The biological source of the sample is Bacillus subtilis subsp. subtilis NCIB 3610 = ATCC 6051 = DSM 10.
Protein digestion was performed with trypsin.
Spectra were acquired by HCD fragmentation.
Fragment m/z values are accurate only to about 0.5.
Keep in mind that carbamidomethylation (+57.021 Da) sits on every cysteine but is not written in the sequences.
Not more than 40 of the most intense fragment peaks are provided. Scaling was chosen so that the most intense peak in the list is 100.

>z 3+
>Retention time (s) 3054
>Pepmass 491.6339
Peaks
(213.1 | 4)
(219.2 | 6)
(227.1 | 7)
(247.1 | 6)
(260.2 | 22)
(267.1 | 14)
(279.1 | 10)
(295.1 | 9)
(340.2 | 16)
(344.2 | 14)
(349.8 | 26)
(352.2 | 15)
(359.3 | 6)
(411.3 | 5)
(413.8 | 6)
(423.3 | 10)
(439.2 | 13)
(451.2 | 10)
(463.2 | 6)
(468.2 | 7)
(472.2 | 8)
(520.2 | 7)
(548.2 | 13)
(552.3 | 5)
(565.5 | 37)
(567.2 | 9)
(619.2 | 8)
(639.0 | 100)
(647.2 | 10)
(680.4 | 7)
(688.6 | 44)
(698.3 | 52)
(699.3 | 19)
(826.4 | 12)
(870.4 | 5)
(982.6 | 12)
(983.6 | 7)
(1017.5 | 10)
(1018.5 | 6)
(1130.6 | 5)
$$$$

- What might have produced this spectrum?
  PVFFGVKPELVLK [secure]

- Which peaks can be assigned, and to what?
  260.2 -> y2, 359.3 -> y3, 472.2 -> y4, 698.3 -> y6, 349.8 -> y6^2+, 826.4 -> y7, 413.8 -> y7^2+, 982.6 -> y9, 565.5 -> y10^2+, 639.0 -> y11^2+, 688.6 -> y12^2+, 344.2 -> b3, 548.2 -> b5, 647.2 -> b6, 520.2 -> a5, 699.3 -> y6 13C, 983.6 -> y9 13C

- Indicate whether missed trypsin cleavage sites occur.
  No.

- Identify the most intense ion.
  The ion y11^2+ accounts for m/z 639.0: the last 11 residues (FFGVKPELVLK), charge 2+.